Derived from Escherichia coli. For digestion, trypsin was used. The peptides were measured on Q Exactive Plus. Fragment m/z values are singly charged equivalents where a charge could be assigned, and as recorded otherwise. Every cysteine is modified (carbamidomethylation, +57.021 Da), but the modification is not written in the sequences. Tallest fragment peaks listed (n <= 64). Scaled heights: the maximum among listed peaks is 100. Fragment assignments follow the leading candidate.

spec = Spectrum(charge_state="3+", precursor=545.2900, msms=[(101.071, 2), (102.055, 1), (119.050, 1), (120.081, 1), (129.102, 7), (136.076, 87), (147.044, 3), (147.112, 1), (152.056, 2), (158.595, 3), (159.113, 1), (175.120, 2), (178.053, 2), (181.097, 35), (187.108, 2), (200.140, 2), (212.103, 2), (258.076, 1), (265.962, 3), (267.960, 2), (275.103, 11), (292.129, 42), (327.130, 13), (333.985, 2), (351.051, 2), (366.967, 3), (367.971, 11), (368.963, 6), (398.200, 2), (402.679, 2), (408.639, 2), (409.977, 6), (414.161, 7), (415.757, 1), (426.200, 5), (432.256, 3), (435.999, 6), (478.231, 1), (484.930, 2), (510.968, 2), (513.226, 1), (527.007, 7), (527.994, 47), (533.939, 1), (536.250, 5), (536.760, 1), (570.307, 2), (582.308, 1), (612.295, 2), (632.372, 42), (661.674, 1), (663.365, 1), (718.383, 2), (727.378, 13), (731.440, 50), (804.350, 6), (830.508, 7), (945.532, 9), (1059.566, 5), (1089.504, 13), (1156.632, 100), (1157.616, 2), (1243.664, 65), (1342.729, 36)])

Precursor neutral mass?
Result 1632.848 Da; calc: (m/z − 1.00728) × 3.

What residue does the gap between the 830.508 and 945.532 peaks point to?
Gap of 115.024 observed, consistent with residue mass 115.027 for aspartate (D).

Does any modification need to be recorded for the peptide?
None.

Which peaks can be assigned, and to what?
{"1156.63": "y10", "136.08": "imm Y", "1243.66": "y11", "731.44": "y6", "292.13": "b2", "632.37": "y5", "1342.73": "y12", "327.13": "int(PND)", "727.38": "y13-NH3 2+", "275.10": "b2-NH3", "945.53": "y8", "129.10": "y1-H2O", "830.51": "y7", "414.16": "int(SPND)", "804.35": "b7", "426.20": "int(PNDV)", "432.26": "y3", "212.10": "int(PN)", "570.31": "y10-NH3 2+", "612.30": "int(PNDVVS)", "398.20": "int(VSPN)", "187.11": "int(VS)", "101.07": "imm Q", "147.11": "y1", "415.76": "y7 2+", "478.23": "b4", "102.06": "imm E", "159.11": "int(VS-CO)"}

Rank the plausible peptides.
YQVSPNDVVSIREK [secure, 99%]

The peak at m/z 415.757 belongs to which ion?
Ion: y7 2+. m/z: 415.757. Corresponds to the last 7 residues (VVSIREK), charge 2+.

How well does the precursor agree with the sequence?
The expected m/z is 545.2897, making the error +0.6 ppm.

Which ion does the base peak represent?
m/z 1156.632 is y10: the last 10 residues (PNDVVSIREK), charge 1+.

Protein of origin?
Small ribosomal subunit protein uS4 (rpsD, P0A7W0), residues 135 to 148.